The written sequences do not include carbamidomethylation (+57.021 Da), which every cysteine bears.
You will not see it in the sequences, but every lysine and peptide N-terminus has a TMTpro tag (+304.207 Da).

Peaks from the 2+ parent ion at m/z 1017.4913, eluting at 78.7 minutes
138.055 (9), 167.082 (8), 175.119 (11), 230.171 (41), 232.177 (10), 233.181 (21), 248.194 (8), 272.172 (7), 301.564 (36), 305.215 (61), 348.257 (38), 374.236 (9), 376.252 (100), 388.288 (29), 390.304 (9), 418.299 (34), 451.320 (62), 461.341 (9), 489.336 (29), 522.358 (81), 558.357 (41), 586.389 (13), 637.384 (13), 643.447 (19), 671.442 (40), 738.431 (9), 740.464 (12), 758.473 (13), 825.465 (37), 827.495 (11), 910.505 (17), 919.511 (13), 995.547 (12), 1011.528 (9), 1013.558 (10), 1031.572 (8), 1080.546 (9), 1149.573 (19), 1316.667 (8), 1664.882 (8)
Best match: ALS(ph)LSS(ph)ADSTDAK [highly likely, 95%]
Formula: C67[13C]14H140N16[15N]4O35P2 | Calculated mass: 2032.9616 Da | Precursor mass error: +3.2 ppm | Bond coverage: 8 of 12 | Protein's organism: Mus musculus
Interpreted peaks:
mz,ion
376.252,b1
522.358,y2
451.320,y1
305.215,cleaved tag
558.357,b3-98
671.442,b4-98
348.257,a1
825.465,y5
489.336,b2
758.473,b5-98
637.384,y3
1080.546,y8-98
461.341,a2
1011.528,y7
738.431,y4

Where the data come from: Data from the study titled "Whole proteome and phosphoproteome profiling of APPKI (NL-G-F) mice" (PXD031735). In terms of species, the sample is from Mus musculus. Recorded for this sample: material: brain. Digestion was done with trypsin. Note that the data were acquired on Q Exactive HF with HCD fragmentation.